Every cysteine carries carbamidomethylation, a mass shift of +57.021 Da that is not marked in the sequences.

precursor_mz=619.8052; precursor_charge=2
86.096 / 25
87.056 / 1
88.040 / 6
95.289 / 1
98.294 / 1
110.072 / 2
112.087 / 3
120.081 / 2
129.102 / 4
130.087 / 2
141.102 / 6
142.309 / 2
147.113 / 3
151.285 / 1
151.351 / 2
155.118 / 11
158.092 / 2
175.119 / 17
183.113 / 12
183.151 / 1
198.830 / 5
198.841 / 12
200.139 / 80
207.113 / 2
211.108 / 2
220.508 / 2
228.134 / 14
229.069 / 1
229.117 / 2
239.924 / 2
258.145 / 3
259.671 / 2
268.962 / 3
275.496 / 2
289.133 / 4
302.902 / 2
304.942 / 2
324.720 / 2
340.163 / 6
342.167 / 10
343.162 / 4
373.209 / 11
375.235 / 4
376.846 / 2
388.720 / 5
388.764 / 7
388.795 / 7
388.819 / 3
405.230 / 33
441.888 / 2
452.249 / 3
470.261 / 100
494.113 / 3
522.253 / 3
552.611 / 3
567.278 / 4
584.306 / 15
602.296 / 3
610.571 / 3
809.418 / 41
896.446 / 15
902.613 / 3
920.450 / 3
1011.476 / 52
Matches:
#1 NIDSPQNPPEK, high
PTMs: none | Theoretical neutral mass: 1237.5939 Da | Intensity explained: 67% | Bonds covered: 7 of 10 | Order not shown by the fragments: N1-I2, P5-Q6, P9-E10
Identified fragments: immonium L/I 86.10, a1 87.06, immonium D 88.04, y1-H2O 129.10, y1-NH3 130.09, y1 147.11, a2 200.14, b2-NH3 211.11, b2 228.13, int. ID 229.12, y2-H2O 258.15, int. PQN 340.16, b3 343.16, y3 373.21, y4-H2O 452.25, y4 470.26, y5-NH3 567.28, y5 584.31, y7 809.42, y8 896.45, y9 1011.48

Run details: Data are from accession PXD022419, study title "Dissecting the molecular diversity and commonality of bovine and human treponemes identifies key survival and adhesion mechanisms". Experimental condition: organism: Treponema phagedenis; material: cell pellet. The proteins were cleaved with trypsin. These spectra were measured on Q Exactive.